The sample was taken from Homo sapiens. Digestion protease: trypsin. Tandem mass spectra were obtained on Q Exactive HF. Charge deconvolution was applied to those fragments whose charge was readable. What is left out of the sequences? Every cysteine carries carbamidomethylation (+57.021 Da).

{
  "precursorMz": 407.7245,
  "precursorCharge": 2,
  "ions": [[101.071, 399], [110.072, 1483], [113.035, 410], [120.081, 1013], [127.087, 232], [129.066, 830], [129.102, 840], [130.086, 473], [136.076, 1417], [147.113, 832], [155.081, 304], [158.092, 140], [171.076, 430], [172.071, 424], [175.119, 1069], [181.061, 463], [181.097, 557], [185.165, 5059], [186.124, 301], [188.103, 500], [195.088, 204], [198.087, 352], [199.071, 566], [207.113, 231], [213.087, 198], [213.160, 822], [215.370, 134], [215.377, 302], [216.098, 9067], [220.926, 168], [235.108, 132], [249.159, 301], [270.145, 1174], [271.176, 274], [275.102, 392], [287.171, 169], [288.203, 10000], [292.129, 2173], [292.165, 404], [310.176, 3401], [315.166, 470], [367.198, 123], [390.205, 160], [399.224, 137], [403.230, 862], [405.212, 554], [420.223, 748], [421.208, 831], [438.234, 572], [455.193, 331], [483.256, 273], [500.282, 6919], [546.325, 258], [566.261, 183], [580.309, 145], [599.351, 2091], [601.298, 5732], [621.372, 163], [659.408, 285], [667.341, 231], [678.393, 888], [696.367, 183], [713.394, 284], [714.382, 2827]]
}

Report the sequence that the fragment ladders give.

A neutral mass of 813.434 Da follows from the precursor at m/z 407.7245 with charge 2+.

The y ions, taken from the C-terminus, build up from water plus a proton (19.018):
y1 175.119: +156.101 = R
y2 288.203: +113.084 = L/I
y3 403.230: +115.027 = D
y4 500.282: +97.052 = P
y5 599.351: +99.069 = V
y6 713.394: +114.043 = N
Step from the last y ion to MH+: 101.05 = T

b series, N-terminal residue first, counted from a proton (1.007):
b2 216.098: +215.091 = a gap (could be N + T, or Q + S, in either order)
b3 315.166: +99.068 = V

The match is the peptide TNVPDIR. Its calculated mass is 813.434 Da. Telling L from I takes more than these masses.

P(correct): 0.99
Marked peaks:
  175.119 y1
  288.203 y2
  403.230 y3
  500.282 y4
  599.351 y5
  713.394 y6
  216.098 b2
  315.166 b3
  158.092 y1-NH3
  271.176 y2-NH3
  483.256 y4-NH3
  696.367 y6-NH3
  198.087 b2-H2O
  199.071 b2-NH3
  188.103 a2
  287.171 a3
  213.087 int(PD)